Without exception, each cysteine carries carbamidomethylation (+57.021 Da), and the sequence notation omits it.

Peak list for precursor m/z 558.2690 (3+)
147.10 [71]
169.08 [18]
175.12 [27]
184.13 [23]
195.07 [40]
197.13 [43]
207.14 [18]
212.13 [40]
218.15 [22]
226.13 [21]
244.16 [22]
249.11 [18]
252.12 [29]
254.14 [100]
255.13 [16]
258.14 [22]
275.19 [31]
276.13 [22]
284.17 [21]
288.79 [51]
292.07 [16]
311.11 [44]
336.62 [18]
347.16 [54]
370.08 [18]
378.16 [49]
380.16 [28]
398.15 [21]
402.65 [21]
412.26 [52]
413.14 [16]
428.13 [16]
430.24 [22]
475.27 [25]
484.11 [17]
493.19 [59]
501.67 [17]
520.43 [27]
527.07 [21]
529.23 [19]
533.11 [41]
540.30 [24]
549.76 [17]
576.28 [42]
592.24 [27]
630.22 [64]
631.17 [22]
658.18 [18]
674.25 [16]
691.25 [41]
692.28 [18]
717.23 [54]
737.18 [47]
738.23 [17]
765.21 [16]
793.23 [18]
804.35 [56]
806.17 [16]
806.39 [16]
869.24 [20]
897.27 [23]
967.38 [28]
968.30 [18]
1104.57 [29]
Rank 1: NPNNEHYLDTKAEK
Confidence: 99%
Close rivals: none found
Mods: none
Theoretical neutral mass: 1671.7853 Da
Precursor error: -0.1 ppm
Bonds covered: 11 of 13
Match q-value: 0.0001
Taxon: Escherichia coli
Measured neutral mass: 1671.785 Da
Stretches of unproven order: N3-E5
Annotated peaks: y1 = 147.10, y2 = 276.13, y3 = 347.16, y4 = 475.27, y5 = 576.28, y5²⁺ = 288.79, y6 = 691.25, y7 = 804.35, y7²⁺ = 402.65, y8 = 967.38, y8²⁺ = 484.11, y9 = 1104.57, y13³⁺ = 520.43, b2 = 212.13, b7 = 869.24, y2-H2O = 258.14, b2-NH3 = 195.07, b9-H2O²⁺ = 540.30, a2 = 184.13, y11²⁺ or y6-NH3 = 674.25, y6 13C = 692.28, y8 13C = 968.30

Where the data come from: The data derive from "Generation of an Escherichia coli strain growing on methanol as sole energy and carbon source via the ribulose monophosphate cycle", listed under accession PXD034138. The sample was taken from Escherichia coli. Conditions of this sample: material: cells. The protease here was trypsin. MS/MS acquired on Orbitrap Fusion Lumos. Fragment m/z values are accurate only to about 0.5.